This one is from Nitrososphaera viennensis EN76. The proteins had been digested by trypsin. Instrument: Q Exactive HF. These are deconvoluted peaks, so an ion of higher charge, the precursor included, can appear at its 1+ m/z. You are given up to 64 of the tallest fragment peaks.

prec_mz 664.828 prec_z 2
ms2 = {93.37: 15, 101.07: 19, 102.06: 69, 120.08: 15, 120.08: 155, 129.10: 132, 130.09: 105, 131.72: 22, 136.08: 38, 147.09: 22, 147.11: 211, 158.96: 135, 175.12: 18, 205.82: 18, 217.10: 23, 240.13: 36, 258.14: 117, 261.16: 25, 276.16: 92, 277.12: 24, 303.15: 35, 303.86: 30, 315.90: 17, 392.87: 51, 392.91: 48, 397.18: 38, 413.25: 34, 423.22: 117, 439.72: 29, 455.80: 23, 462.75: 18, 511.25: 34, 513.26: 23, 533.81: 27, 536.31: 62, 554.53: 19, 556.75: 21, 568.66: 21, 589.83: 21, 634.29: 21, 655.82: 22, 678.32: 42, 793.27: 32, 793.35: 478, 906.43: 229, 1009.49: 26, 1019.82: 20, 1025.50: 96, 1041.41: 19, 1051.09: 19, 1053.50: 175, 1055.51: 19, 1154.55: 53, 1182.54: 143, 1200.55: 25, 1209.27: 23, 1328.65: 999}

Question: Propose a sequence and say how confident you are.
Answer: YRETQDIFEK (99%)

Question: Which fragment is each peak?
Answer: imm. Q at 101.07 | imm. E at 102.06 | imm. F at 120.08 | y1-H2O at 129.10 | y1-NH3 at 130.09 | imm. Y at 136.08 | y1 at 147.11 | y2-H2O at 258.14 | int IF at 261.16 | y2 at 276.16 | int FE at 277.12 | b2-NH3 at 303.15 | b6²⁺ at 397.18 | y3 at 423.22 | y4 at 536.31 | precursor-H2O²⁺ at 655.82 | b5 at 678.32 | b6 at 793.35 | b7 at 906.43 | y8 at 1009.49 | a8 at 1025.50 | b8 at 1053.50 | a9 at 1154.55 | b9 at 1182.54 | precursor at 1328.65

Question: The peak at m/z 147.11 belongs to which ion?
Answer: The peak at m/z 147.11 is y1: the last residue (K), charge 1+.

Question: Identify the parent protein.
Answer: Putative FeS cluster assembly protein sufD (sufD, A0A060HQN8), residues 459 to 468.